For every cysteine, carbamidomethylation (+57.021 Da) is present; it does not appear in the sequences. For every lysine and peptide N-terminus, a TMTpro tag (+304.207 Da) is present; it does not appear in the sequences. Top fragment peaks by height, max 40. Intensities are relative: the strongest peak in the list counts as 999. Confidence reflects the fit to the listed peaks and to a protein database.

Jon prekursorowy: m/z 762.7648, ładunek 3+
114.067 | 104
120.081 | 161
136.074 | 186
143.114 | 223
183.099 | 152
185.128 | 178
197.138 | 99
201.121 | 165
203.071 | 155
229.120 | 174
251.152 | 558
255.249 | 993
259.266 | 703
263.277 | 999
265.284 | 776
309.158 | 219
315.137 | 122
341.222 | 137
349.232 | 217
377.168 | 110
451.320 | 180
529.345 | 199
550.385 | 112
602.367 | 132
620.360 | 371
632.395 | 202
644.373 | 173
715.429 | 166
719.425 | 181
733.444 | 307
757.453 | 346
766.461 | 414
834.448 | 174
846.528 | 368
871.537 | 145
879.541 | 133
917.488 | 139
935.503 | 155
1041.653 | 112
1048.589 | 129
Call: DLSVDTLMDILSEVK
Chance of being right: 99%
Chemical formula: C88[13C]14H174N18[15N]4O33S | Precursor mass error: +1.8 ppm | Bonds covered: 9 of 14 | Residues whose order the peaks leave open: D1-S3, M8-I10, S12-E13
Assigned peaks: 451.320 y1; 550.385 y2; 766.461 y4; 879.541 y5; 620.360 b3; 719.425 b4; 834.448 b5; 935.503 b6; 1048.589 b7; 917.488 b6-H2O

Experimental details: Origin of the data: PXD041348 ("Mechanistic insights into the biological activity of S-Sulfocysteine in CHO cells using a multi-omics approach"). Sample origin: Cricetulus griseus. Sample details: run type: fraction series; strain: CHO-K1 GS; material: cells; extract: tryptic peptides, high pH reversed-phase fraction; fraction: fraction 3. enzyme=trypsin. Instrument: timsTOF Pro.